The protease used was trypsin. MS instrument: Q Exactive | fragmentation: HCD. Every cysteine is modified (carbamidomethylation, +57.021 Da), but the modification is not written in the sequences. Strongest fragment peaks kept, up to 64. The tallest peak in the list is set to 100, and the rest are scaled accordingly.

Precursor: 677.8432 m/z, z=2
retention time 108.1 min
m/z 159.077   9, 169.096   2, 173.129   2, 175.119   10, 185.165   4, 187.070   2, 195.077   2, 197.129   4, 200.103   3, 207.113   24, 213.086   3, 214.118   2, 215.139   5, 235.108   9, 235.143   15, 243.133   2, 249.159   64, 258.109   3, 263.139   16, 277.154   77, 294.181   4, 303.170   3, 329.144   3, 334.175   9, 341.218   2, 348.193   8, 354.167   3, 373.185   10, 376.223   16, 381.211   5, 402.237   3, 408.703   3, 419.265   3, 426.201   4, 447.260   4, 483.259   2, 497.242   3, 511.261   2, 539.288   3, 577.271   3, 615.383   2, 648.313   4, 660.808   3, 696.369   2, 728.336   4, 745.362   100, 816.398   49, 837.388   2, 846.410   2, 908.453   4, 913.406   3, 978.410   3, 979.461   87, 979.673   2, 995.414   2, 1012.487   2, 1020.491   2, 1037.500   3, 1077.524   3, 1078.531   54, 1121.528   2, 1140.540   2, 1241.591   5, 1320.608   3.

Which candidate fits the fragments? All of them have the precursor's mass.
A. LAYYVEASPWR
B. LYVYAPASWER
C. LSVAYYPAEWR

Pick B, LYVYAPASWER. Matched ions (b and y): 6 for A, 13 for B and 2 for C.

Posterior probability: 99%
Fragment ions:
745.36  y6
979.46  y8
277.15  b2
249.16  a2
1078.53  y9
816.40  y7
207.11  int YA-CO
263.14  int YV
376.22  b3
235.14  int YV-CO
373.19  y6 2+
175.12  y1
159.08  int AS
235.11  int YA
334.18  int VYA
1241.59  y10
426.20  int YVY
728.34  y6-NH3
648.31  y5
577.27  y4
497.24  int YVYA
539.29  b4
408.70  y7 2+
169.10  int AP